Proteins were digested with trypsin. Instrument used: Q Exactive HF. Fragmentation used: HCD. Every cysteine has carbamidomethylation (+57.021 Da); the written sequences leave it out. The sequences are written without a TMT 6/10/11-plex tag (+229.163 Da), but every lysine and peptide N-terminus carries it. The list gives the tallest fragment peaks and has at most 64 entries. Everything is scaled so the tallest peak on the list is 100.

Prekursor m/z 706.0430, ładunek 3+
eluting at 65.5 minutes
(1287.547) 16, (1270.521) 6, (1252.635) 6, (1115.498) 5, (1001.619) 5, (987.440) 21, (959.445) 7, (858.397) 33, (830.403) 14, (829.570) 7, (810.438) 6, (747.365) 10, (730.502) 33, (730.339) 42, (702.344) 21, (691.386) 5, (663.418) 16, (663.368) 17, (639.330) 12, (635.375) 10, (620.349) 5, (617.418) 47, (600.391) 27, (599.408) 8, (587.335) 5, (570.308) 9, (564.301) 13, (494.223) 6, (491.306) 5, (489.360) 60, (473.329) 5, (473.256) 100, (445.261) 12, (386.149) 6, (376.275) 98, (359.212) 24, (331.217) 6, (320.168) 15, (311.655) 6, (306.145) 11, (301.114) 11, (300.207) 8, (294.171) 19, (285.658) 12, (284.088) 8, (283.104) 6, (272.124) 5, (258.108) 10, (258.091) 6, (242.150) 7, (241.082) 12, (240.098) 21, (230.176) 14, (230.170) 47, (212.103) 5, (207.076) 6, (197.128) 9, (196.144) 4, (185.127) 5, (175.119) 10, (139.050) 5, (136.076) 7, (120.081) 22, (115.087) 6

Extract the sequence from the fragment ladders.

The neutral mass calculated from the precursor m/z 706.0430 and charge 3+ is 2115.107 Da.

Take water plus a proton (19.018) as the start and read the y series from the C-terminus:
y1 376.275: +357.257 = K(+229.16)
y2 489.360: +113.085 = L/I
y3 617.418: +128.058 = Q
y4 730.502: +113.084 = L/I
y5 829.570: +99.068 = V
y7 1001.619: +172.049 = a gap that fits D + G (order open)
From the final y ion to the full peptide (MH+): 1114.50 = a gap, left open

b series | from N-terminus | start H+ (1.007):
b1 359.212: +358.205 = E with the terminal +229.16
b2 473.256: +114.044 = N
b3 570.308: +97.052 = P
b4 730.339: +160.031 = C(+57.02)
b5 858.397: +128.058 = Q
b6 987.440: +129.043 = E
b7 1115.498: +128.058 = Q
b9 1287.547: +172.049 = a gap that fits D + G (order open)

These steps get as far as ENPCQEQ<gap 172.049>VLQLK, leaving the gaps open. Leu and Ile weigh the same, so both are written L.

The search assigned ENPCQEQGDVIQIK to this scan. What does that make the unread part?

GD weighs 172.048, for the gap of 172.049.
Calculated mass 2115.104 Da; observed 2115.107 Da.

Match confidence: very high
Ions assigned:
| m/z | ion |
|---|---|
| 212.103 | NP internal |
| 230.170 | intact tag |
| 240.098 | QE-H2O internal |
| 242.150 | IQ internal |
| 258.091 | PC internal |
| 258.108 | QE internal |
| 272.124 | GDV internal |
| 301.114 | QGD internal |
| 331.217 | a1 |
| 359.212 | b1 |
| 376.275 | y1 |
| 386.149 | PCQ internal |
| 445.261 | a2 |
| 473.256 | b2 |
| 489.360 | y2 |
| 570.308 | b3 |
| 599.408 | y3-H2O |
| 600.391 | y3-NH3 |
| 617.418 | y3 |
| 702.344 | a4 |
| 730.339 | b4 |
| 730.502 | y4 |
| 829.570 | y5 |
| 830.403 | a5 |
| 858.397 | b5 |
| 959.445 | a6 |
| 987.440 | b6 |
| 1001.619 | y7 |
| 1115.498 | b7 |
| 1270.521 | b9-NH3 |
| 1287.547 | b9 |